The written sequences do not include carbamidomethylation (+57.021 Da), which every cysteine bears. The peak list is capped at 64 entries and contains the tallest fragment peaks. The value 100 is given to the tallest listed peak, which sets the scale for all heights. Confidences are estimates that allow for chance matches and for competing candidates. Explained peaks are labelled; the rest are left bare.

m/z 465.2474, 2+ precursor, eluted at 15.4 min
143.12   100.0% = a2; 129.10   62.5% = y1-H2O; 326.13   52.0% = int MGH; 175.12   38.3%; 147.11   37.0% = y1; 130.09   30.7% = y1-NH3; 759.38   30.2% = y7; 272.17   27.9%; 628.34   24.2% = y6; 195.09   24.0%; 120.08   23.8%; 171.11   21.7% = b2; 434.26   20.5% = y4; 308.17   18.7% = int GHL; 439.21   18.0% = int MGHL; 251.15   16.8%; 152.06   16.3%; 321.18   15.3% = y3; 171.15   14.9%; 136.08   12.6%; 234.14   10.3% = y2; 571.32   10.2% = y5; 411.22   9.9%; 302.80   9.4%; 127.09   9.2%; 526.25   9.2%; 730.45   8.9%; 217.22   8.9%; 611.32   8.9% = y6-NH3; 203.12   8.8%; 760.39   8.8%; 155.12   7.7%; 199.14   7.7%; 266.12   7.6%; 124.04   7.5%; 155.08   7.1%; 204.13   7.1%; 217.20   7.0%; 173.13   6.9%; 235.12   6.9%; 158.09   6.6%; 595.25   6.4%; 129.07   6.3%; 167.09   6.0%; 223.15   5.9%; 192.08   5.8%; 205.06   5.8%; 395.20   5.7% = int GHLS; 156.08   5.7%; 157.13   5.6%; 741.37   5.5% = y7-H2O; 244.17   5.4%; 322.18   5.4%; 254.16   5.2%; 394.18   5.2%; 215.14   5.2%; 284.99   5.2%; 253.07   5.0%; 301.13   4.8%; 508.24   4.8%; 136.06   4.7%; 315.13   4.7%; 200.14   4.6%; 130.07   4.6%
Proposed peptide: AVMGHLSSK, 0.99
Formula: C39H68N12O12S | Precursor mass error: +0.2 ppm | Explained intensity: 52% | Backbone bonds with an ion: 7 of 8 | Organism: Proteus mirabilis | Neutral mass: 928.480 Da | Specificity: one end was not made by the enzyme

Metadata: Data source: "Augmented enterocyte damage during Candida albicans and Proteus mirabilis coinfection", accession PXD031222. The study's record names Candida albicans and Proteus mirabilis HI4320. Digestion protease: trypsin. The mass spectrometer used for acquisition was Q Exactive HF.